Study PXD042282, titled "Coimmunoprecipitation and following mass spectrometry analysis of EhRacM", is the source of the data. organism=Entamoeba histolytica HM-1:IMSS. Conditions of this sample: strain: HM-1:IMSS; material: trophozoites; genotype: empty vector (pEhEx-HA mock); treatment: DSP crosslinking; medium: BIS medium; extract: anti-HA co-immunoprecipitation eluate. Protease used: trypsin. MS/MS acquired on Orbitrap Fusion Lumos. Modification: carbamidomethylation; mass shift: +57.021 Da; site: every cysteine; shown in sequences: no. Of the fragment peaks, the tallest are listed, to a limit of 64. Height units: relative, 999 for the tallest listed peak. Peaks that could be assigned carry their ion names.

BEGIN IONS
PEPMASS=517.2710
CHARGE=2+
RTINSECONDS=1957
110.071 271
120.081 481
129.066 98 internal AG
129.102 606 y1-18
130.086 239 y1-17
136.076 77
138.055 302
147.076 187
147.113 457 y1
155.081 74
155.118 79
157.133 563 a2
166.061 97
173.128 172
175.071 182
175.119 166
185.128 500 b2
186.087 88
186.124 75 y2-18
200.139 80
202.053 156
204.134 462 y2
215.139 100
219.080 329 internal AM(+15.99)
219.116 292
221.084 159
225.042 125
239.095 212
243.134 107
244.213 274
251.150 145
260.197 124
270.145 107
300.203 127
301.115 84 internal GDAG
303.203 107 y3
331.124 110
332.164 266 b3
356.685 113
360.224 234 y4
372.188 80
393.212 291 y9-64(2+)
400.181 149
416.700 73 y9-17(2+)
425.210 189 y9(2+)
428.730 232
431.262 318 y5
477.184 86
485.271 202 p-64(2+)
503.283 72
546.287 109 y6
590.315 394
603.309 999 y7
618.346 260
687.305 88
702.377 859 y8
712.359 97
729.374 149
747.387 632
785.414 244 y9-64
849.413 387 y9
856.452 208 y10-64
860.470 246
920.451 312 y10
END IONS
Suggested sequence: IAM(+15.99)VGDAGVGK
Confidence: 0.99
Monoisotopic mass: 1032.5274 Da
Precursor mass error: +0.1 ppm
Matched intensity: 54%
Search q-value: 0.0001
Protein match: Cell cycle-associated GTPase, putative (EHI_027640, C4M1V0)
Location: 8-18
Organism: Entamoeba histolytica